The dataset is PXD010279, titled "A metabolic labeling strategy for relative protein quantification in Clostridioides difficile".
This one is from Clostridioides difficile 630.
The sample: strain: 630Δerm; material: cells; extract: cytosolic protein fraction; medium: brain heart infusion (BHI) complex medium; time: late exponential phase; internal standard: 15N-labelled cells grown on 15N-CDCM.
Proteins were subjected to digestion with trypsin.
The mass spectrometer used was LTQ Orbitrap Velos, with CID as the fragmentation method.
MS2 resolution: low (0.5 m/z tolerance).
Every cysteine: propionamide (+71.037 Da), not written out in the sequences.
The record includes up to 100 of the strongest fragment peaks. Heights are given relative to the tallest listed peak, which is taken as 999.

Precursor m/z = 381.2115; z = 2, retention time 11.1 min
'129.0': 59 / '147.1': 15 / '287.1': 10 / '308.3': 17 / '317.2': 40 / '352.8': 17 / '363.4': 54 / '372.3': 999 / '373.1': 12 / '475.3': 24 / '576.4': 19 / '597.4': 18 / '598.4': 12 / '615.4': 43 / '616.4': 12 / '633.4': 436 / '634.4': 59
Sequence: GAGTNTIK - 99%
PTMs: none | Theoretical neutral mass: 760.4079 Da | Mass error: +0.7 ppm | Bond coverage: 2 of 7 | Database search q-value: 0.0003 | Protein match: UDP-N-acetylglucosamine 1-carboxyvinyltransferase (murA, Q18CL1) | Protein positions: 213-220 | Protein's organism: Clostridioides difficile | Neutral mass: 760.408 Da
Fragment annotation:
- 475.3: y(4)
- 633.4: y(6)
- 317.2: y(6)^2
- 287.1: b(4)
- 372.3: prec-H2O^2
- 634.4: y(6) iso1